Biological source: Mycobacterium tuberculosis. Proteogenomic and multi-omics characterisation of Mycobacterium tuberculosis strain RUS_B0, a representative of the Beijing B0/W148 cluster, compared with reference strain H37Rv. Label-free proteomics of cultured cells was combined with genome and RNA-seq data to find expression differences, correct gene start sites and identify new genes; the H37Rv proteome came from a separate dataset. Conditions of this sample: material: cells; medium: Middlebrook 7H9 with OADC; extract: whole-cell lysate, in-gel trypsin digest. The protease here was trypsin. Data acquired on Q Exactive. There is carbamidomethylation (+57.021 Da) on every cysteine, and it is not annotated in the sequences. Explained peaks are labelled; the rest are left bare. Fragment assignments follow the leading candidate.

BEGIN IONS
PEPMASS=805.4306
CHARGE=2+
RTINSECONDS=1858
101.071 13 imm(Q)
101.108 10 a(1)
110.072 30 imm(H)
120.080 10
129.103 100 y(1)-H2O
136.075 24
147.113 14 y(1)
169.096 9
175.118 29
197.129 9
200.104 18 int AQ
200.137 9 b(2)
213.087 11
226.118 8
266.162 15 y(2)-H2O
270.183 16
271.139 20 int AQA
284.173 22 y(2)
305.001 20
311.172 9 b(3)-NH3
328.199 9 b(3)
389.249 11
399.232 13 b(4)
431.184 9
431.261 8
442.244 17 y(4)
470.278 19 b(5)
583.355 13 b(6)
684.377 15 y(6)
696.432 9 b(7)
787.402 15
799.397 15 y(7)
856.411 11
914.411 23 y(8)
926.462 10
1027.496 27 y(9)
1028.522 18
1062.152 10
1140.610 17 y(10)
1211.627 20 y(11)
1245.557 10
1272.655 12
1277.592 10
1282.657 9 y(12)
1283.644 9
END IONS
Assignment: KAQAAILDDLEGTHK
Confidence in the match: 99%
Other possibilities: n/a
Modified residues: none; Elemental formula: C69H116N20O24; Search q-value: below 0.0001; Protein match: Probable ribonucleotide transport ATP-binding protein mkl (mkl, P9WQL5); Protein positions: 337-351